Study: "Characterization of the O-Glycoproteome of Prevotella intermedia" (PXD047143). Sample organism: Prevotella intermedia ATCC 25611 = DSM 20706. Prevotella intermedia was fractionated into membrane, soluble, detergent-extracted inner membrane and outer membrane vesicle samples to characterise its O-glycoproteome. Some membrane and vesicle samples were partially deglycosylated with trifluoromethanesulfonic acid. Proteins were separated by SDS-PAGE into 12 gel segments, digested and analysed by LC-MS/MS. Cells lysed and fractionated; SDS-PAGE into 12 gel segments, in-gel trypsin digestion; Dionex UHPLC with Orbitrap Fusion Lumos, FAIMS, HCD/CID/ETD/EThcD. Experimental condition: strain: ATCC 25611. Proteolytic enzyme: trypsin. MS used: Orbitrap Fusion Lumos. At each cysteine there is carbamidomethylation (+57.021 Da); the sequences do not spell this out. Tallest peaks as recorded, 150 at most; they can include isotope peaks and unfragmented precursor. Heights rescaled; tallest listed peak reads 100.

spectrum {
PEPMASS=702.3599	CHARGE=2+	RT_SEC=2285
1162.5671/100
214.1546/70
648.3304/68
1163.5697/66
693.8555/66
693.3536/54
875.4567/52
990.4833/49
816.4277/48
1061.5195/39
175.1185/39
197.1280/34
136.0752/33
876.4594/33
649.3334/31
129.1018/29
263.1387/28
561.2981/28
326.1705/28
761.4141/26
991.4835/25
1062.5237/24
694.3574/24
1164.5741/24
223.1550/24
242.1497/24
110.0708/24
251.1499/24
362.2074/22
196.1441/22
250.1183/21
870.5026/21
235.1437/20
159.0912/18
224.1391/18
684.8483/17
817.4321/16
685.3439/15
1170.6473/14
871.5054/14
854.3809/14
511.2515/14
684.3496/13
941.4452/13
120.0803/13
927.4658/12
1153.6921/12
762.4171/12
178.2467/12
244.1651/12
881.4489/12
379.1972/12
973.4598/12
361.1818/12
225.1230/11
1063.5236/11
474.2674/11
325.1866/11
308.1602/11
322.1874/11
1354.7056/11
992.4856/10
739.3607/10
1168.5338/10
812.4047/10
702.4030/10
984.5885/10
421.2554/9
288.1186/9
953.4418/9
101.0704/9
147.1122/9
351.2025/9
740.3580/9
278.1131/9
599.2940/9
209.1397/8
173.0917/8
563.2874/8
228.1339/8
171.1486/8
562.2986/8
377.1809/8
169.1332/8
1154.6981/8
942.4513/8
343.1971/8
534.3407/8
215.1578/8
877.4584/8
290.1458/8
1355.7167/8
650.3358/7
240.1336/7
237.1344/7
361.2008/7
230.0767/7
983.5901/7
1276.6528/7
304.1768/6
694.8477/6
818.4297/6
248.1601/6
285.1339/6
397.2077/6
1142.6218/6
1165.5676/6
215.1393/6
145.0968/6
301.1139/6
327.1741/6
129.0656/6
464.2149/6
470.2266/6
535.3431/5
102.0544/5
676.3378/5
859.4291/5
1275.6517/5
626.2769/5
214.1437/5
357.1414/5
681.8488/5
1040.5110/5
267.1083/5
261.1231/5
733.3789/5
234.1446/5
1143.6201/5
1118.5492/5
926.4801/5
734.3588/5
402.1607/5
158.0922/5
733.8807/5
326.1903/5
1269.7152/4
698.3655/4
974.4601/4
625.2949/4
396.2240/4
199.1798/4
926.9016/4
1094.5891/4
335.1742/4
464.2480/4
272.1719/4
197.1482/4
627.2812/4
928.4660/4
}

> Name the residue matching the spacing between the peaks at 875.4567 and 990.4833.
Taking the difference yields 115.0266, in agreement with aspartate (D), residue mass 115.0269.

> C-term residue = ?
Arginine, i.e. R.

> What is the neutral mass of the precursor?
Neutral mass: 1402.705 Da; formula: (m/z − 1.00728) × 2.

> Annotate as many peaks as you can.
175.12 = y1, 290.15 = y2, 361.18 = y3, 474.27 = y4, 561.30 = y5, 648.33 = y6, 761.41 = y7, 875.46 = y8, 990.48 = y9, 1061.52 = y10, 1162.57 = y11, 1275.65 = y12, 242.15 = b2, 343.20 = b3, 158.09 = y1-NH3, 973.46 = y9-NH3, 224.14 = b2-H2O, 225.12 = b2-NH3, 325.19 = b3-H2O, 326.17 = b3-NH3, 396.22 = b4-H2O, 397.21 = b4-NH3, 511.25 = b5-H2O, 625.29 = b6-H2O, 626.28 = b6-NH3, 739.36 = b7-NH3, 101.07 = a1, 214.15 = a2, 693.35 = prec-H2O 2+, 145.10 = int(TA-CO), 173.09 = int(TA), 197.13 = int(LT-H2O), 215.14 = int(LT), 228.13 = int(NL), 230.08 = int(DN), 288.12 = int(TAD), 301.11 = int(ADN), 402.16 = int(TADN), 215.16 = a2 isotope, 326.19 = b3-H2O isotope, 327.17 = b3-NH3 isotope, 562.30 = y5 isotope, 627.28 = b6-NH3 isotope, 649.33 = y6 isotope, 650.34 = y6 2nd isotope, 693.86 = prec-H2O 2+ isotope, 694.36 = prec-H2O 2+ 2nd isotope, 740.36 = b7-NH3 isotope, 762.42 = y7 isotope, 876.46 = y8 isotope, 877.46 = y8 2nd isotope, 974.46 = y9-NH3 isotope, 991.48 = y9 isotope, 992.49 = y9 2nd isotope, 1062.52 = y10 isotope, 1063.52 = y10 2nd isotope, 1163.57 = y11 isotope, 1164.57 = y11 2nd isotope, 1165.57 = y11 3rd isotope, 1276.65 = y12 isotope

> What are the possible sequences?
QLTADNLSSLADR [secure]
Likely also present: HLAVLPLGGANITK (2+), giving 147.11 = y1, 248.16 = y2, 251.15 = b2, 322.19 = b3, 421.26 = b4, 534.34 = b5, 870.50 = y9, 983.59 = y10, 1153.69 = y12